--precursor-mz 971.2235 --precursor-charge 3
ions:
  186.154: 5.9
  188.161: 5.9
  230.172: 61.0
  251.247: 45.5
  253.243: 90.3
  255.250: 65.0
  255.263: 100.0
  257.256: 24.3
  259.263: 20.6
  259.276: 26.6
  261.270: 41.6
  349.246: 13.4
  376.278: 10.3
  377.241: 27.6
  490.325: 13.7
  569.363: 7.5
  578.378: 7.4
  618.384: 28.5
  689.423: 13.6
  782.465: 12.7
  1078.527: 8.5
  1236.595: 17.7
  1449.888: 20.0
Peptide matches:
  [+229.1629]-FLQAGC[+57.0215]GDGTIIPK[+229.1629]NVGFTTK[+229.1629] | 0.99
Elemental formula: C123[13C]12H218N29[15N]3O36S; Calculated mass: 2910.6246 Da; Error: +8.3 ppm; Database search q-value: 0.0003; Protein's organism: Mytilus galloprovincialis; Measured neutral mass: 2910.649 Da; Residues whose order the peaks leave open: G5-D8, G9-T10, P13-V16, G17-F18
Labelled peaks: 230.172 (whole tag), 349.246 (a1), 376.278 (y1), 377.241 (b1), 490.325 (b2), 569.363 (int PK[+229.1629]N), 578.378 (y3), 618.384 (b3), 689.423 (b4), 782.465 (y5), 1078.527 (b8), 1236.595 (b10), 1449.888 (y9)

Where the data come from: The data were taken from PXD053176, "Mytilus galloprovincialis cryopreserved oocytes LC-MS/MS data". Origin (species): Mytilus galloprovincialis. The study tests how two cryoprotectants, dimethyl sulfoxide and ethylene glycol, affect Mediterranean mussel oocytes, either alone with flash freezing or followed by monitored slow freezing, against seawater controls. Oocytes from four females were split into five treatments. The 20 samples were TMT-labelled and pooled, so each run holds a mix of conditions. Sample conditions: material: oocytes; multiplexed conditions: seawater control, DMSO 1.5 M, ethylene glycol 1.5 M, each cryoprotectant with flash freezing or monitored slow freezing; fraction: 8. Digestion of the proteins employed trypsin. MS/MS acquired on LTQ Orbitrap Elite.